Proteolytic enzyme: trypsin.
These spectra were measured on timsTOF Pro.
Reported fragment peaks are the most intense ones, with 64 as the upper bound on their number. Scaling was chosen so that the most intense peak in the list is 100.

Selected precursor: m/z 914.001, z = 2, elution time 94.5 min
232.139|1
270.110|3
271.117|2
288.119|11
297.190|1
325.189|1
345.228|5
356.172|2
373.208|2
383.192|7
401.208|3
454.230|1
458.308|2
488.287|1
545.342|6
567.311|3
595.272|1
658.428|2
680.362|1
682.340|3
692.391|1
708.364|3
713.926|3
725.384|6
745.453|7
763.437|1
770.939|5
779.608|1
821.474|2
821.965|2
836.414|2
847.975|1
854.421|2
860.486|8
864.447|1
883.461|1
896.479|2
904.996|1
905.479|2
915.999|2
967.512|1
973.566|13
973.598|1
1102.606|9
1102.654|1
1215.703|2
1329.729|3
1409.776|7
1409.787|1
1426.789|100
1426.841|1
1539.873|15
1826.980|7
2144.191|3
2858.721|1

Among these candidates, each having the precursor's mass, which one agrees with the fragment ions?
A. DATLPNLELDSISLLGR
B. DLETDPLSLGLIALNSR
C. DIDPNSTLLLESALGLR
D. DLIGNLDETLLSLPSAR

DATLPNLELDSISLLGR, candidate A.

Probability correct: 0.99
Identified fragments:
* 1426.789 = y13
* 1539.873 = y14
* 973.566 = y9
* 288.119 = b3
* 1102.606 = y10
* 860.486 = y8
* 1409.776 = y13-NH3
* 1826.980 = prec
* 745.453 = y7
* 383.192 = b4-H2O
* 725.384 = b7
* 545.342 = y5
* 345.228 = y3
* 708.364 = b7-NH3
* 270.110 = b3-H2O
* 567.311 = internal PNLEL
* 1329.729 = y12
* 682.340 = internal PNLELD
* 401.208 = b4
* 458.308 = y4
* 854.421 = b8
* 373.208 = a4
* 658.428 = y6
* 1215.703 = y11
* 836.414 = b8-H2O
* 905.479 = prec-NH3++
* 325.189 = internal LPN
* 232.139 = y2
* 454.230 = internal PNLE
* 904.996 = prec-H2O++
* 967.512 = b9
* 847.975 = y16-NH3++
* 595.272 = b6-NH3